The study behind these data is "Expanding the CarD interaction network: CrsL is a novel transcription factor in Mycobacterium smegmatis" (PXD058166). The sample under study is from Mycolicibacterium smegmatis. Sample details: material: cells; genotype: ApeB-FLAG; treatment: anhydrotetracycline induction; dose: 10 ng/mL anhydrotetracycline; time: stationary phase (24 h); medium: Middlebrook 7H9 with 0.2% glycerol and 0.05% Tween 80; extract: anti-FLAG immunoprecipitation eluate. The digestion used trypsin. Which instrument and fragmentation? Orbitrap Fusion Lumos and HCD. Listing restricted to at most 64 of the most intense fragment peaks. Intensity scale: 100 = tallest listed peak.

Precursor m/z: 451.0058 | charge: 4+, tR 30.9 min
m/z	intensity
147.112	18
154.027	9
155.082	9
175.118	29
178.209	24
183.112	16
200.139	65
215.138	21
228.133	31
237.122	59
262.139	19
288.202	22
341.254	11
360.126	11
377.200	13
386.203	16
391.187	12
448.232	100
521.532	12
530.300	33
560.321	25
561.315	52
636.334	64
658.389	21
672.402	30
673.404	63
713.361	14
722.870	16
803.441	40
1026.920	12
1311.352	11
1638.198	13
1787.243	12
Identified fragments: 175.118 y1, 288.202 y2, 341.254 b3, 386.203 int. GAKE, 448.232 y3, 530.300 y9^2+, 561.315 y4, 803.441 y6
Call: LKVADNTGAKEILC[Carbamidomethyl]IR
Assignment confidence: fairly confident, 90%
PTMs: carbamidomethylation on C14
Chemical formula: C77H137N23O24S
Bonds covered: 7 of 15
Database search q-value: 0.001
Protein match: Large ribosomal subunit protein uL14 (rplN, A0QSF9)
Organism: Mycolicibacterium smegmatis
Residues whose order the peaks leave open: L1-V3, A4-T7, G8-K10, E11-I12